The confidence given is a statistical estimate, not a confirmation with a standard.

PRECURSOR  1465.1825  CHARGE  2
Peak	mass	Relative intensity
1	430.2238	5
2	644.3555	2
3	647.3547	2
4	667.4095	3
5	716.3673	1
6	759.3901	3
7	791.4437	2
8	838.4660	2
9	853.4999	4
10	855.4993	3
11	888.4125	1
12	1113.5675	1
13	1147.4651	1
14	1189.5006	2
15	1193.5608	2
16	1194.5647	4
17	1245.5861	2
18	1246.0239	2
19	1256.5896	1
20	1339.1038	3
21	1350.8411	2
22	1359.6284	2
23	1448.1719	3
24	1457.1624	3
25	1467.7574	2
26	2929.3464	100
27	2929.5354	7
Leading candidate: VIILNNWEMC[Carbamidomethyl]ANMFGTFEDTIDPAK
Confidence in the match: 90%
Mods: carbamidomethylation on C10
Molecular formula: C130H197N31O40S3
Calculated mass: 2928.3496 Da
Error: +0.3 ppm
Bond coverage: 9 of 24
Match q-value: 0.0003
Source protein: Plasma retinol-binding protein II (LOC113056373, A0A6P6L332)
Residues: 87-111
Measured neutral mass: 2928.350 Da
Order taken from the database: V1-L4, E8-M9, C10-F14, G15-F17, T20-I21, D22-K25
Interpreted peaks:
  430.22 y4
  644.36 y6
  667.41 b6
  759.39 y7
  853.50 b7
  888.41 y8
  1113.57 b9
  1193.56 y11
  1246.02 y21^2
  1256.59 b10-NH3
  2929.35 precursor

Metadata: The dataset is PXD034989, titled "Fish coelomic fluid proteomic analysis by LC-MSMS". The digestion used trypsin. Instrument = timsTOF Pro.